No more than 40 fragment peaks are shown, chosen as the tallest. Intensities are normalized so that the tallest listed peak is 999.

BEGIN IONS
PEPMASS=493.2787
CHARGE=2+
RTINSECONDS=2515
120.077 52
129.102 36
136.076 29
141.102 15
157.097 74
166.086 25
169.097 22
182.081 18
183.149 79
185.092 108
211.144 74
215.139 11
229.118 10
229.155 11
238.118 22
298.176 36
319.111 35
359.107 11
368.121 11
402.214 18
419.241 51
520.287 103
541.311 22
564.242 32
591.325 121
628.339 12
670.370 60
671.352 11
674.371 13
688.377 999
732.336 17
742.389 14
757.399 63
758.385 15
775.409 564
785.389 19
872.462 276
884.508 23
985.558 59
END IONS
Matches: {"LPSPATPRF": "almost certain"}
PTMs: none
Molecular formula: C46H72N12O12
Theoretical neutral mass: 984.5393 Da
Precursor mass error: +3.6 ppm
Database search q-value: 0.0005
Organism: Homo sapiens
Residues whose order the peaks leave open: P7-R8
Fragment annotation:
mz,ion
141.102,internal PA-CO
157.097,internal PS-CO
166.086,y1+
169.097,internal PA
183.149,a2+
185.092,internal PS
211.144,b2+
298.176,b3+
402.214,y3-NH3+
419.241,y3+
520.287,y4+
591.325,y5+
670.370,y6-H2O+
671.352,y6-NH3+
688.377,y6+
757.399,y7-H2O+
758.385,y7-NH3+
775.409,y7+
872.462,y8+

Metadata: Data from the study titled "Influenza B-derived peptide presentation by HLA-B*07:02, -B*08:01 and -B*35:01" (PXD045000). The analysed material came from Homo sapiens. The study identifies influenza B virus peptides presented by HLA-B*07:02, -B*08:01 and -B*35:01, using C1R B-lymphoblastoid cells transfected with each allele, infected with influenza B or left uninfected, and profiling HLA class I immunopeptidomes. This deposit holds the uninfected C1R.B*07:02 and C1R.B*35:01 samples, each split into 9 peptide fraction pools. Conditions of this sample: strain: C1R.B*35:01; material: B-lymphoblastoid cells; genotype: transfected with HLA-B*35:01; treatment: uninfected; extract: HLA class I peptides immunopurified with W6/32 antibody; fraction: pool 7. Digestion enzyme: none used. Mass spectrometer: Q Exactive.